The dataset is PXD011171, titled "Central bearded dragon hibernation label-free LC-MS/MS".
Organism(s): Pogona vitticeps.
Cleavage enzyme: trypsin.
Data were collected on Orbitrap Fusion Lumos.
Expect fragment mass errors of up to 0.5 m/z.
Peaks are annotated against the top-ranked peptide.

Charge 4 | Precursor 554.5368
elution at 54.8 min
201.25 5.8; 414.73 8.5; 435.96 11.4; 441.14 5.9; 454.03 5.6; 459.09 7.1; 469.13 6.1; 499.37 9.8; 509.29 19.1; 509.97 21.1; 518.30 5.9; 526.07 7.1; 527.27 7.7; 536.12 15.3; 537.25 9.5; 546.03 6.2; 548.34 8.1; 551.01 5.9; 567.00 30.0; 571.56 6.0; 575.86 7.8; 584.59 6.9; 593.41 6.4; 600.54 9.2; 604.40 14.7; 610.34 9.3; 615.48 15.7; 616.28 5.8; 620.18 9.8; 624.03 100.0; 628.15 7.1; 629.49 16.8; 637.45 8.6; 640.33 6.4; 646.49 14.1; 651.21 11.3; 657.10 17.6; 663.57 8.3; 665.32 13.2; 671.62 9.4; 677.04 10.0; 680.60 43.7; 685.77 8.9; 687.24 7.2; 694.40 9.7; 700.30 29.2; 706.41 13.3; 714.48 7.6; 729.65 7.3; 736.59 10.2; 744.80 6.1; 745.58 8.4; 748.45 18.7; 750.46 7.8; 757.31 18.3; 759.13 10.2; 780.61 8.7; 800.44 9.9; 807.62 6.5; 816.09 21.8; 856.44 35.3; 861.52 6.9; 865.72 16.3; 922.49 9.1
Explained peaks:
ion	m/z
y7²⁺	435.96
y8²⁺	509.29
y9²⁺	567.00
y10²⁺	624.03
y11²⁺	680.60
y14²⁺	816.09
y15²⁺	865.72
b6	700.30
b7	757.31
b8	856.44
b4-NH3	469.13
y16³⁺ or y5-H2O	620.18
Call: VEEKVDGVINDFMTVHRAR
Est. probability: 0.99
Elemental formula: C95H155N29O30S; Calculated monoisotopic mass: 2214.1215 Da; Error: -1.6 ppm; Matched intensity: 41%; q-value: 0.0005; Protein: Phospholipase A2 inhibitor alpha-like protein (LOC110083680, A0A6J0UB20); Protein positions: 38-56